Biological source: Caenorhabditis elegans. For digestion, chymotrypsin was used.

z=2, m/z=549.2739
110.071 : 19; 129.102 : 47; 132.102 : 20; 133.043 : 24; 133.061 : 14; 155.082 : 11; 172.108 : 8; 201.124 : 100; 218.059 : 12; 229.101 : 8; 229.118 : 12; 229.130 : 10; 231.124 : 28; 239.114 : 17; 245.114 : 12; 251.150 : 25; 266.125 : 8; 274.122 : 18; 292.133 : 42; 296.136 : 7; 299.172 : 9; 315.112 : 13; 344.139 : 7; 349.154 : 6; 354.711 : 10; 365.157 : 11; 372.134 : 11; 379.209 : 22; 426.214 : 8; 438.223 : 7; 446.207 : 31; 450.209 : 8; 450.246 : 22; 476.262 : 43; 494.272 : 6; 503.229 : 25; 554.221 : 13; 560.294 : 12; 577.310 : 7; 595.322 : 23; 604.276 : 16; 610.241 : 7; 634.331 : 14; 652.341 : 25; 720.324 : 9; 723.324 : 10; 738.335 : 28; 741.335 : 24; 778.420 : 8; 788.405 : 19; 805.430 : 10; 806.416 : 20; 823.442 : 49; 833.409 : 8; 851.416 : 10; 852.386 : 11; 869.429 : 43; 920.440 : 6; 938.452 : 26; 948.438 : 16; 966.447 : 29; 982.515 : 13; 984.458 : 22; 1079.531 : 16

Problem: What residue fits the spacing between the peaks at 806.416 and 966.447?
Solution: A difference of 160.031 is observed; it matches cysteine (C) with carbamidomethylation, residue mass 160.031.

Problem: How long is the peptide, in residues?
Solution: Residues: 10.

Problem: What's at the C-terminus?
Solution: Leucine or isoleucine (L/I)

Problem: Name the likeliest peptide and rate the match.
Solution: DLKHTGPGC(+57.02)L
Confidence: almost certain

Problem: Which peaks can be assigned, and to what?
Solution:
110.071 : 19 immonium H; 129.102 : 47 ?; 132.102 : 20 y1; 133.043 : 24 immonium C(cam); 133.061 : 14 ?; 155.082 : 11 internal-GP; 172.108 : 8 ?; 201.124 : 100 a2; 218.059 : 12 internal-GC(+57.02); 229.101 : 8 ?; 229.118 : 12 b2; 229.130 : 10 ?; 231.124 : 28 ?; 239.114 : 17 internal-HT; 245.114 : 12 ?; 251.150 : 25 ?; 266.125 : 8 ?; 274.122 : 18 y2-H2O; 292.133 : 42 y2; 296.136 : 7 internal-HTG; 299.172 : 9 ?; 315.112 : 13 internal-PGC(+57.02); 344.139 : 7 ?; 349.154 : 6 y3; 354.711 : 10 ?; 365.157 : 11 ?; 372.134 : 11 internal-GPGC(+57.02); 379.209 : 22 ?; 426.214 : 8 y8-H2O²⁺; 438.223 : 7 ?; 446.207 : 31 y4; 450.209 : 8 ?; 450.246 : 22 ?; 476.262 : 43 b4-H2O; 494.272 : 6 b4; 503.229 : 25 y5; 554.221 : 13 ?; 560.294 : 12 ?; 577.310 : 7 b5-H2O; 595.322 : 23 b5; 604.276 : 16 y6; 610.241 : 7 ?; 634.331 : 14 b6-H2O; 652.341 : 25 b6; 720.324 : 9 ?; 723.324 : 10 y7-H2O; 738.335 : 28 ?; 741.335 : 24 y7; 778.420 : 8 a8; 788.405 : 19 b8-H2O; 805.430 : 10 ?; 806.416 : 20 b8; 823.442 : 49 ?; 833.409 : 8 ?; 851.416 : 10 y8-H2O; 852.386 : 11 ?; 869.429 : 43 y8; 920.440 : 6 ?; 938.452 : 26 a9; 948.438 : 16 b9-H2O; 966.447 : 29 b9; 982.515 : 13 y9; 984.458 : 22 ?; 1079.531 : 16 ?